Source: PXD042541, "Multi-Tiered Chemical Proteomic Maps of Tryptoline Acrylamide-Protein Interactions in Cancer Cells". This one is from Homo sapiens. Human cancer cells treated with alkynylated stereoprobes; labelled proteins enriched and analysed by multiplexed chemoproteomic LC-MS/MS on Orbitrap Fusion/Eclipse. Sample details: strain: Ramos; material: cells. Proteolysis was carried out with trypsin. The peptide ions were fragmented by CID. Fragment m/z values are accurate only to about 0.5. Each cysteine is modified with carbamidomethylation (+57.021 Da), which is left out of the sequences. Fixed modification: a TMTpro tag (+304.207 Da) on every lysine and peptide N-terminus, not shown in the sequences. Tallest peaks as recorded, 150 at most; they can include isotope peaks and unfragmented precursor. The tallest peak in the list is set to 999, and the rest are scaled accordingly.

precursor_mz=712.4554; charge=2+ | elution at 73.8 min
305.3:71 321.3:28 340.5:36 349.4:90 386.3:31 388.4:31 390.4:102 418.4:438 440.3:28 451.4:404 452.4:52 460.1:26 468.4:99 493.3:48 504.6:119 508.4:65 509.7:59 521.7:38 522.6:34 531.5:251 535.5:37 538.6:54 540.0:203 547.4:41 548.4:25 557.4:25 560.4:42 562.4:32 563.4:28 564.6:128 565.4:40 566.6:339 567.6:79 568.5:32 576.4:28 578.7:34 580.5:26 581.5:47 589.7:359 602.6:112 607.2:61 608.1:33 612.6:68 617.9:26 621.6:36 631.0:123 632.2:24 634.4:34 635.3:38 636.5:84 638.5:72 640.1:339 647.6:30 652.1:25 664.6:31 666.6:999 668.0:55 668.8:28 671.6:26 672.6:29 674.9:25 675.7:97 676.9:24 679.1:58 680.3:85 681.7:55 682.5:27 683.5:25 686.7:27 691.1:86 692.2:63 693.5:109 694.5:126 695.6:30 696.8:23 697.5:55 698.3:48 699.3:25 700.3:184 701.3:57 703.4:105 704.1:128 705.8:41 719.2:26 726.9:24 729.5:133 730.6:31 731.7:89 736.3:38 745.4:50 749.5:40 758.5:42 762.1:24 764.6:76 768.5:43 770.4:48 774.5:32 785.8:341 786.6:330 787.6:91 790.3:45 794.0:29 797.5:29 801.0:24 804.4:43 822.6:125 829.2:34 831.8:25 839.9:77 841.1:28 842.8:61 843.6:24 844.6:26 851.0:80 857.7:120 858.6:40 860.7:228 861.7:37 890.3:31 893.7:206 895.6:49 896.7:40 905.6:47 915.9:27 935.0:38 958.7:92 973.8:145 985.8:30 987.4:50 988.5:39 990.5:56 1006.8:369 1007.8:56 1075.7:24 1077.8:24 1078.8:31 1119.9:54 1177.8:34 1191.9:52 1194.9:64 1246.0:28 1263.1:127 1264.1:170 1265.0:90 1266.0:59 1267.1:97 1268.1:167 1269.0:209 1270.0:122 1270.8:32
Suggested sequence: ILAEELK
Est. probability: 0.99
PTMs: only the fixed ones; Monoisotopic mass: 1422.8943 Da; Matched intensity: 24%; Bond coverage: 6 of 6; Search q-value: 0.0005; Organism: Homo sapiens; Neutral mass: 1422.896 Da
Fragment annotation:
mz,ion
390.4,a1
418.4,b1
451.4,y1
452.4,y1 13C
531.5,b2
564.6,y2
565.4,y2 13C
602.6,b3
693.5,y3
703.4,precursor-H2O^2+
731.7,b4
822.6,y4
860.7,b5
861.7,b5 13C
893.7,y5
973.8,b6
1006.8,y6
1007.8,y6 13C